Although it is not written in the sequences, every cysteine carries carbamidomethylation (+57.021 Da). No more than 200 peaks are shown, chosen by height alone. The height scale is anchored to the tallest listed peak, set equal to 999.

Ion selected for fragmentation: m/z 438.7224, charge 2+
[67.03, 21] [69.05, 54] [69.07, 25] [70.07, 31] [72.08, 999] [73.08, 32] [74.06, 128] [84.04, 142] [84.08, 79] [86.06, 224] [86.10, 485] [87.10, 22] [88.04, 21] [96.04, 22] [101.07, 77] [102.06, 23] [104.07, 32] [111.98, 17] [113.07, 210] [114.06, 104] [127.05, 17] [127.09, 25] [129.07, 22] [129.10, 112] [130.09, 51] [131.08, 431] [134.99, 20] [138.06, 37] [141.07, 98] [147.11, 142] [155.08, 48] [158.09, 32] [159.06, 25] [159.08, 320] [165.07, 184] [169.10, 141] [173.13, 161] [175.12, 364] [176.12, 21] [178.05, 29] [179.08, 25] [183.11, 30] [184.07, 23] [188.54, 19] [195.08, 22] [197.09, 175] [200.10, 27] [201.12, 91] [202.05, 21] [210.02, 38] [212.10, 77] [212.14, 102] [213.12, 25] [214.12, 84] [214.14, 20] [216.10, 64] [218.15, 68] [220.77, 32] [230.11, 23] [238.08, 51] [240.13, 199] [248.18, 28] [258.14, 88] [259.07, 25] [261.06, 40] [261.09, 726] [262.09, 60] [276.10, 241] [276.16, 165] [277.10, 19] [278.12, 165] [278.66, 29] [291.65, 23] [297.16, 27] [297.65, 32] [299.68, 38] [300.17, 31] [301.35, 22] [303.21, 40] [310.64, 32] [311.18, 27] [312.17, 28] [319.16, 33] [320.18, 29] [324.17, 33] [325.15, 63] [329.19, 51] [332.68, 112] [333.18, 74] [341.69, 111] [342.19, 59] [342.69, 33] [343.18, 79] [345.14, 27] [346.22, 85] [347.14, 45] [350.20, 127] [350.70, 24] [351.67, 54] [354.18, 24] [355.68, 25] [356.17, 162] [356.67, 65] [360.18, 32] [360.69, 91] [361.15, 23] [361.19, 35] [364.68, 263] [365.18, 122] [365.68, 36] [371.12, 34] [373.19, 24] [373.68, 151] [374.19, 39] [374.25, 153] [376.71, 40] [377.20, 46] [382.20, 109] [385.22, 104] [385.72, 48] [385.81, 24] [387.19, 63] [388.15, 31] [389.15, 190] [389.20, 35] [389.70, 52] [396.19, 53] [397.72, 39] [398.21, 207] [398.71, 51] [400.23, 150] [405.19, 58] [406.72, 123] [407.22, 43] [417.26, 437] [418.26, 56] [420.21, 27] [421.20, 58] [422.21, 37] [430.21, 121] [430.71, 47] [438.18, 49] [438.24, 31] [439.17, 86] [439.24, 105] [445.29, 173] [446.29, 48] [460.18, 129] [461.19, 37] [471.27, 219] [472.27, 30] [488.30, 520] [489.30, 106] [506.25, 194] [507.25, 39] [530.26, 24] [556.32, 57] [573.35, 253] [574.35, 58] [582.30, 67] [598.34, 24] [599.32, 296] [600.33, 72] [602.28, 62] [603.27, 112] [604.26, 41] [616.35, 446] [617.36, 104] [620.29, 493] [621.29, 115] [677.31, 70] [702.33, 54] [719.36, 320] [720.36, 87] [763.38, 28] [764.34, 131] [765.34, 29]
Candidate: EMQAK(+43.01)AR
Probability: 35%
Other contenders: EMAQK(+43.01)AR [20%]
Neutral mass: 875.430 Da
Assigned peaks (best match):
* 84.04 = imm. E-H2O
* 101.07 = imm. Q
* 102.06 = a1
* 158.09 = y1-NH3
* 175.12 = y1
* 176.12 = y1 isotope
* 261.09 = b2
* 262.09 = b2 isotope
* 300.17 = y5-NH3++
* 351.67 = b6++
* 389.15 = b3
* 400.23 = y3-NH3
* 417.26 = y3
* 430.21 = precursor-NH3++
* 430.71 = precursor-NH3++ isotope
* 460.18 = b4
* 461.19 = b4 isotope
* 471.27 = y4-NH3
* 472.27 = y4-NH3 isotope
* 488.30 = y4
* 489.30 = y4 isotope
* 599.32 = y5-NH3
* 600.33 = y5-NH3 isotope
* 616.35 = y5
* 617.36 = y5 isotope
* 702.33 = b6

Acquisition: Organism: Homo sapiens. The digest was prepared with trypsin. Mass spectrometer Q Exactive HF, fragmentation HCD.